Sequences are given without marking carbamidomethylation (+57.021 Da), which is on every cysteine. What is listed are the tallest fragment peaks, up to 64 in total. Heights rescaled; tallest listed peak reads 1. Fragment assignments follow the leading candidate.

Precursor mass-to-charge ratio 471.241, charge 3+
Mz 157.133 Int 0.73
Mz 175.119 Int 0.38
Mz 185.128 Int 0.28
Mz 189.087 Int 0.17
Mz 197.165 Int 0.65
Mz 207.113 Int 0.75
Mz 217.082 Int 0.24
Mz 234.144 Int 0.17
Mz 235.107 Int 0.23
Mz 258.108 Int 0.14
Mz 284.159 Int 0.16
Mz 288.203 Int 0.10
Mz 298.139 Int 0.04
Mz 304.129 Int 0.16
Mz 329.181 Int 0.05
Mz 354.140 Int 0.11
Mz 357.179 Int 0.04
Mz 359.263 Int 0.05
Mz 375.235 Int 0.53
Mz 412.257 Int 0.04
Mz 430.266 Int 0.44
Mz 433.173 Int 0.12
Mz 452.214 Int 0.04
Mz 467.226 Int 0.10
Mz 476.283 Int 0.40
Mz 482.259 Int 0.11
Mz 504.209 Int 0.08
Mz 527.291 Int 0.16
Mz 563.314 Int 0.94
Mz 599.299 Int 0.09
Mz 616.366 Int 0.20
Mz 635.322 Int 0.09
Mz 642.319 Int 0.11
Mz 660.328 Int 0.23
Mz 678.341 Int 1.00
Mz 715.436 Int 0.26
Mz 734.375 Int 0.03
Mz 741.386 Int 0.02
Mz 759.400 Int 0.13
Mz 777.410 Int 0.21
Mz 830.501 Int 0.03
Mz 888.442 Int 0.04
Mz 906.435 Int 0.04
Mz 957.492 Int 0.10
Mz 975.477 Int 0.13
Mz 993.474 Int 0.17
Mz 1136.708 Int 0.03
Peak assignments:
m/z 175.119: y1 +R
m/z 288.203: y2 +L
m/z 375.235: y3 +S
m/z 476.283: y4 +T
m/z 563.314: y5 +S
m/z 678.341: y6 +D
m/z 777.410: y7 +V
m/z 993.474: y9 +SE
m/z 185.128: b2 +AL
m/z 734.375: b7
m/z 660.328: y6-18
m/z 759.400: y7-18
m/z 888.442: y8-18
m/z 975.477: y9-18
m/z 157.133: a2
m/z 189.087: int ST
m/z 207.113: int SF-28
m/z 217.082: int SE
m/z 235.107: int SF
Top hit: ALSFSEVDSTSLR [very strong, 99%]
Modifications: none
Theoretical neutral mass: 1410.6991 Da
Matched intensity: 65%
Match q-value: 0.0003
Observed mass: 1410.701 Da
Order taken from the database: A1-L2, S3-F4, S5-E6

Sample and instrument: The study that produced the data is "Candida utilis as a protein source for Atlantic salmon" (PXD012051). Sample: Salmo salar. The sample: material: blood plasma. The enzyme used for digestion was trypsin. Data were collected on Q Exactive.